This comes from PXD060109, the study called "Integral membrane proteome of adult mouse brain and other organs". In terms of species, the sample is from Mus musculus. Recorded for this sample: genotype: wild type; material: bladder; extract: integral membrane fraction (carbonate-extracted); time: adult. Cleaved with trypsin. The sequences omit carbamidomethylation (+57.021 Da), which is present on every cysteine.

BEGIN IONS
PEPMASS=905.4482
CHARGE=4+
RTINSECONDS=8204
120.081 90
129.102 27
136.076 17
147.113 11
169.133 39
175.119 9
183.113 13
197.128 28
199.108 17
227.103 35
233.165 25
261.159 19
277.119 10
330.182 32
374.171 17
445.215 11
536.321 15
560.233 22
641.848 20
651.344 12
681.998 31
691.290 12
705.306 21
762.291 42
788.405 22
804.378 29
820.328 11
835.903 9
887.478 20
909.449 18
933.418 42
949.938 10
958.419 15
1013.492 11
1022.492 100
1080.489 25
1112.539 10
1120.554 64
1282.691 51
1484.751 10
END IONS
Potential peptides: {"IFEEDAVEFISVPVPEFADSDPANIVHDFNKK": 0.99}
Modifications: none
Chemical formula: C166H244N38O53
Calculated monoisotopic mass: 3617.7566 Da
Precursor error: +2.0 ppm
Backbone bonds with an ion: 16 of 31
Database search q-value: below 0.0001
Source protein: Integral membrane protein 2B (Itm2b, O89051)
Location: 121-152
Protein's organism: Mus musculus
Fragment ions:
| m/z | ion |
|---|---|
| 147.11 | y1 +K |
| 536.32 | y4 +FNK |
| 651.34 | y5 +D |
| 788.41 | y6 +H |
| 887.48 | y7 +V |
| 1282.69 | y11 |
| 641.85 | y11 2+ |
| 1484.75 | y13 +SD |
| 835.90 | y15 2+ +AD |
| 909.45 | y16 2+ +F |
| 1022.49 | y18 2+ +PE |
| 682.00 | y18 3+ |
| 1120.55 | y20 2+ +PV |
| 261.16 | b2 +IF |
| 705.31 | b6 |
| 804.38 | b7 +V |
| 933.42 | b8 +E |
| 1080.49 | b9 +F |
| 129.10 | y1-H2O |
| 1013.49 | y18-H2O 2+ |
| 233.17 | a2 |
| 169.13 | internal VP-CO |
| 197.13 | internal VP |
| 199.11 | internal PE-CO |
| 227.10 | internal PE |
| 277.12 | internal FE |
| 374.17 | internal PEF |
| 560.23 | internal PEFAD |
| 120.08 | imm(F) |